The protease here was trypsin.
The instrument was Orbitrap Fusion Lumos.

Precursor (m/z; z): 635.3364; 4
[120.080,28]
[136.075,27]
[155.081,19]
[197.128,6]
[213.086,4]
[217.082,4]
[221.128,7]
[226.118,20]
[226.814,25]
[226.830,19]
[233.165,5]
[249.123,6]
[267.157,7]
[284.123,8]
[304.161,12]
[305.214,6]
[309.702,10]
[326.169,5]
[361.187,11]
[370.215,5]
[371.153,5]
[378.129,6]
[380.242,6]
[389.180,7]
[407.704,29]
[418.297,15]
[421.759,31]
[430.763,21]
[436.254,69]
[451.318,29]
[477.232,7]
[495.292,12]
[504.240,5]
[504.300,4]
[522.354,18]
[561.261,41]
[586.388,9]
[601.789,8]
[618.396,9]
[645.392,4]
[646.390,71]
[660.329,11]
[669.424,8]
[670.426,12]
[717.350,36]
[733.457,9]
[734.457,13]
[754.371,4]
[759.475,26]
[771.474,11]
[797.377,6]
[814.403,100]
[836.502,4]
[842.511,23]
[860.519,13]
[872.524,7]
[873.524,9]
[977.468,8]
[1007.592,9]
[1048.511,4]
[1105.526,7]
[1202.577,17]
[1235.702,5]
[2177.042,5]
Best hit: (+304.21)-MPIITFIDTPGAYPGVGAEER
Posterior probability: 99%
Runners-up: none close
Mods: a TMTpro tag on the N-terminus
Calculated mass: 2537.3161 Da
Precursor mass error: +0.2 ppm
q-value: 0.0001
Observed mass: 2537.316 Da
Fragment annotation: 120.080: immonium F | 136.075: immonium Y | 155.081: internal PG | 217.082: internal DT | 221.128: internal TF-CO | 226.118: internal PGA | 249.123: internal TF | 304.161: y2 | 305.214: tag ion | 371.153: internal DTPG | 389.180: internal PGAY | 407.704: y8 2+ | 436.254: b1 | 477.232: internal TFID | 504.240: y4 | 561.261: y5 | 601.789: y12 2+ | 618.396: a3 | 646.390: b3 | 660.329: y6 | 717.350: y7 | 759.475: b4 | 797.377: y8-NH3 | 814.403: y8 | 842.511: b5-H2O | 860.519: b5 | 977.468: y9 | 1007.592: b6 | 1048.511: y10 | 1105.526: y11 | 1202.577: y12 | 1235.702: b8